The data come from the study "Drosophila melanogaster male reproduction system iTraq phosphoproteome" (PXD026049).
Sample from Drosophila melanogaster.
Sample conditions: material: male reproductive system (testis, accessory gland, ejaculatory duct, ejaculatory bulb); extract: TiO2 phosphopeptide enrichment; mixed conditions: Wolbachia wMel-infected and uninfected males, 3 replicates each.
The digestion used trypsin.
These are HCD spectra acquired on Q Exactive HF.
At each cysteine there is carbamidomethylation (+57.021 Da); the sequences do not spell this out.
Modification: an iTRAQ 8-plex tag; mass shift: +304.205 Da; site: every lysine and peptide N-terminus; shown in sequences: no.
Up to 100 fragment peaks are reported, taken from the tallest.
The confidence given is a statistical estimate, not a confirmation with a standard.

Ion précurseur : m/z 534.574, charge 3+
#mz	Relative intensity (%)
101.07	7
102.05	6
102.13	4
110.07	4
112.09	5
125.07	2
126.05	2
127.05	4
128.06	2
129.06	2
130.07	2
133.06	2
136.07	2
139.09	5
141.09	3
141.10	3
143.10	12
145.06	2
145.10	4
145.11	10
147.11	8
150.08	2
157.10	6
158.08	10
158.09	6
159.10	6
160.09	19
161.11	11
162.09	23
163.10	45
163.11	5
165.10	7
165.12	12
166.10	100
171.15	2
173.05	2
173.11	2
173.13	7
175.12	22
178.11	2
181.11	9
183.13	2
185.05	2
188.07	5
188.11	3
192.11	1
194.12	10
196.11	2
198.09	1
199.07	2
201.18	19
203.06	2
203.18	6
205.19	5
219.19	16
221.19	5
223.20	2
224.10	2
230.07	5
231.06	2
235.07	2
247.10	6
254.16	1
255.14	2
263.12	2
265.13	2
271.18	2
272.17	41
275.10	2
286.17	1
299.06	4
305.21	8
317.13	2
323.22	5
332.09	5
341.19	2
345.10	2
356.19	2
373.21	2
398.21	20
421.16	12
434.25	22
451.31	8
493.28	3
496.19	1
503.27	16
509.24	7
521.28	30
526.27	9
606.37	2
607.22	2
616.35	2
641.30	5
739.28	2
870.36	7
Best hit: ESIGGDDQGS(+79.97)PR
Confidence: secure, 99%
Modifications: phosphorylation on S10 | Molecular formula: C54[13C]7H101N19[15N]O28P | Matched intensity: 33% | Bonds covered: 6 of 11 | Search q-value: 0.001 | Source protein: Uncharacterized protein (Dmel\CG2871, Q9W4G9) | Observed mass: 1600.700 Da | Order not shown by the fragments: I3-D6, D7-Q8, G9-S10
Peak identities: 101.07: imm. Q; 102.05: imm. E; 112.09: imm. R-NH3; 158.09: y1-NH3; 175.12: y1; 230.07: int. GGD; 254.16: y2-H2O; 255.14: y2-NH3; 272.17: y2; 305.21: whole tag; 341.19: y3-H3PO4; 345.10: int. GGDD; 398.21: y4-H3PO4; 421.16: y3-H2O; 434.25: b1; 493.28: a2; 496.19: y4; 503.27: b2-H2O; 521.28: b2; 526.27: y5-H3PO4; 606.37: a3; 607.22: y5-NH3; 616.35: b3-H2O; 641.30: y6-H3PO4; 739.28: y6; 870.36: y9-H3PO4